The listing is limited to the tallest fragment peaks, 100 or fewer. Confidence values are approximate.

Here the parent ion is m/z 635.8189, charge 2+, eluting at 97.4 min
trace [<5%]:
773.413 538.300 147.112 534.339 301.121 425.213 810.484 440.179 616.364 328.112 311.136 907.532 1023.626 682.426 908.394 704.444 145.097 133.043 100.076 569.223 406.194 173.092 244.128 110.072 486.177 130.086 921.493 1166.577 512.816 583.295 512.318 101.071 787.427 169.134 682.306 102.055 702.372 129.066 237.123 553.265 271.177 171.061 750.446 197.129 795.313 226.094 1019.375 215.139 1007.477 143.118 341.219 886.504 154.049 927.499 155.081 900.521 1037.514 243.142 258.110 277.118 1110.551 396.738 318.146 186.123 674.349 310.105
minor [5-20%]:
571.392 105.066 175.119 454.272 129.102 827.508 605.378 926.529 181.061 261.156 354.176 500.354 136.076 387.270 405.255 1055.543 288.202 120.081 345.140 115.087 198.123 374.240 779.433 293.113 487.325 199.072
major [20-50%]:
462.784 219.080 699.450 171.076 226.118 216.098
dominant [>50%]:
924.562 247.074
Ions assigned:
216.098 b2
129.102 y1-H2O
261.156 y2
136.076 imm Y
1055.543 y8
120.081 imm F
345.140 b3
374.240 y3
779.433 y6
487.325 y4
199.072 b2-NH3
147.112 y1
616.364 y5
328.112 b3-NH3
244.128 y2-NH3
130.086 y1-NH3
1166.577 y9-NH3
583.295 y9-H2O 2+
101.071 imm Q
102.055 imm E
1037.514 y8-H2O
Sequence: SQEFYELLNK (prob. 90%)
Molecular formula: C58H87N13O19
Calculated monoisotopic mass: 1269.6241 Da
Explained intensity: 16%
Bonds covered: 8 of 9
Organism: Mus musculus
Precursor neutral mass: 1269.623 Da
Order taken from the database: S1-Q2

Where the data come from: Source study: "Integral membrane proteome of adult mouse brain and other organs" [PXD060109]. The biological source of the sample is Mus musculus. Experimental condition: genotype: wild type; material: kidney; extract: integral membrane fraction (carbonate-extracted); time: adult. The protease here was trypsin.